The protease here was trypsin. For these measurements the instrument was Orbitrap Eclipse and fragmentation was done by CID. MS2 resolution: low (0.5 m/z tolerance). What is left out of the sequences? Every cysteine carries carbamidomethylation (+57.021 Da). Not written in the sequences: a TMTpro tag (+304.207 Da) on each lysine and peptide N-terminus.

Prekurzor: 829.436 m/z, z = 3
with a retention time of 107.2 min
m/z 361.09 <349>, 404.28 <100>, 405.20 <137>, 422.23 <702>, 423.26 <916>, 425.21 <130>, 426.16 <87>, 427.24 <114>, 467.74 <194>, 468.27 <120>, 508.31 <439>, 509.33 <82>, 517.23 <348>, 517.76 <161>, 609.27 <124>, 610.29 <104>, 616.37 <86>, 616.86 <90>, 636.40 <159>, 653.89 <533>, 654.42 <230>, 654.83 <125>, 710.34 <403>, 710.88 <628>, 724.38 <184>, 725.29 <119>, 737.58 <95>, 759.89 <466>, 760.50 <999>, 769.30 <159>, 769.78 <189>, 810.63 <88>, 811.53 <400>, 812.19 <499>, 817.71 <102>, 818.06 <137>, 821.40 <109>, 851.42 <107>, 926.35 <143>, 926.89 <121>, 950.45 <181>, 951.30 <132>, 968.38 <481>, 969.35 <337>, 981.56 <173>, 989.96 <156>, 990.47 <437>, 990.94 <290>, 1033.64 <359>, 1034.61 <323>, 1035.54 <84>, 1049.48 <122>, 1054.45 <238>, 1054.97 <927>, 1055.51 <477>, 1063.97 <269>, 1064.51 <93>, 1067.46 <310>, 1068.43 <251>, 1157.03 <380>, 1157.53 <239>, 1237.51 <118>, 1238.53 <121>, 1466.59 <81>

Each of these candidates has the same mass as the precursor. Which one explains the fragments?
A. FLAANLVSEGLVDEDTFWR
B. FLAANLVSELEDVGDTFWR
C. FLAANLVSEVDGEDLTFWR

Best fit: A
Per candidate, the matched b and y ions number 12 for A, 9 for B and 8 for C.

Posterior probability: 0.99
Annotation:
361.09 → y2 +WR
508.31 → y3 +F
609.27 → y4 +T
724.38 → y5 +D
427.24 → y6 2+ +E
968.38 → y7 +D
1067.46 → y8 +V
1237.51 → y10 +GL
926.35 → y16 2+
636.40 → b3 +FLA
821.40 → b5 +AN
1033.64 → b7 +LV
653.89 → b10 2+ +SEG
710.88 → b11 2+ +L
759.89 → b12 2+ +V
817.71 → b13 2+ +D
990.47 → b16 2+ +EDT
1157.03 → b18 2+ +FW
950.45 → y7-H2O
1049.48 → y8-H2O
616.37 → b9-H2O 2+
509.33 → y3 13C
951.30 → y7-H2O 13C
969.35 → y7 13C
1068.43 → y8 13C